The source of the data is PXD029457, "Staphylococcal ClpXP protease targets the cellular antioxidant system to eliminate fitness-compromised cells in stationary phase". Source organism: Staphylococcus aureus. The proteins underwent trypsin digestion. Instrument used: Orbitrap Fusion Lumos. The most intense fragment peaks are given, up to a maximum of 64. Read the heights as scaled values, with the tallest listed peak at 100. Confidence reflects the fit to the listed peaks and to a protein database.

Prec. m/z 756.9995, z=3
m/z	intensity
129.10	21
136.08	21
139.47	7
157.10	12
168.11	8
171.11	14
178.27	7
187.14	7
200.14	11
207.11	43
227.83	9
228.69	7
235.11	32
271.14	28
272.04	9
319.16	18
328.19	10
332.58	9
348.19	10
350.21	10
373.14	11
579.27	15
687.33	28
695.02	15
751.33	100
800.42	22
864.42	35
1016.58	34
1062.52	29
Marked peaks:
y7	751.33
a2	207.11
y8	864.42
b2	235.11
y10	1062.52
y7-CH4SO	687.33
y8-CH4SO	800.42
y1-H2O	129.10
immonium Y	136.08
y3	319.16
y5	579.27
internal-IG	171.11
internal-ENE	373.14
b3	348.19
Candidates:
1. AYLENEEEDNPTIGDM(ox)IGDK 0.90
Modified residues: oxidation on M16 | Precursor error: +1.2 ppm | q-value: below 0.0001 | Taxon: Staphylococcus aureus